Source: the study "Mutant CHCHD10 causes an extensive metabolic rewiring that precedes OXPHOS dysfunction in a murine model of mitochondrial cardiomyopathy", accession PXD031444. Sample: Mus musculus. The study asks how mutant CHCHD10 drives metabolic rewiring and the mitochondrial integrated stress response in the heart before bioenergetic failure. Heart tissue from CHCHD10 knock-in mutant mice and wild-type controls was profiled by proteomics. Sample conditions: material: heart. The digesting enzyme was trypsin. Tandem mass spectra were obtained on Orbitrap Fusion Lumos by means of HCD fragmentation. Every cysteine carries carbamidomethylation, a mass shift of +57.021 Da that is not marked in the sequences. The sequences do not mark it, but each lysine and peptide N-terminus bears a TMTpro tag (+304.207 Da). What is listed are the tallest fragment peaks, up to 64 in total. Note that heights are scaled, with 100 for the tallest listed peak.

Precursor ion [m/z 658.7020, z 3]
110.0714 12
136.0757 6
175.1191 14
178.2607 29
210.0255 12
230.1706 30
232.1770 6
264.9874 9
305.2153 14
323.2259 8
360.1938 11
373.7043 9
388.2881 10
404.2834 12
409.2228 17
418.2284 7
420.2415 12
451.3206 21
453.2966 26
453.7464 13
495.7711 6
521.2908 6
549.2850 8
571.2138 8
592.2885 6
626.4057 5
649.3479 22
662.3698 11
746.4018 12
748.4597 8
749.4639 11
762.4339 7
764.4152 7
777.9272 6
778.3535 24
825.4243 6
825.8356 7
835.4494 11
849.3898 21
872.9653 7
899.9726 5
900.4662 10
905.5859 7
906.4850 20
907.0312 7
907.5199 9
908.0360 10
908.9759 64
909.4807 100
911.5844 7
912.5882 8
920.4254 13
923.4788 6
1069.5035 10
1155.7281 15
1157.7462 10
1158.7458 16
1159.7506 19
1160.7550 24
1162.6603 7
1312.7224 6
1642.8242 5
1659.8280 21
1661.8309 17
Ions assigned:
ion	m/z
y1	175.12
y5	905.59
y5^2+	453.30
y8	1312.72
y10^2+	777.93
b1	420.24
b2	549.29
b3	662.37
b4	825.42
b6	1069.50
a2	521.29
imm. Y	136.08
whole tag	305.22
Proposed peptide: DELYEDAVQKR
Assignment confidence: 90%
Modifications: only the fixed ones
Chemical formula: C74[13C]14H142N18[15N]4O28
Calculated monoisotopic mass: 1973.0715 Da
Precursor mass error: +6.4 ppm
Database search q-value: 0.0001
Observed mass: 1973.084 Da
Order taken from the database: E5-D6, A7-K10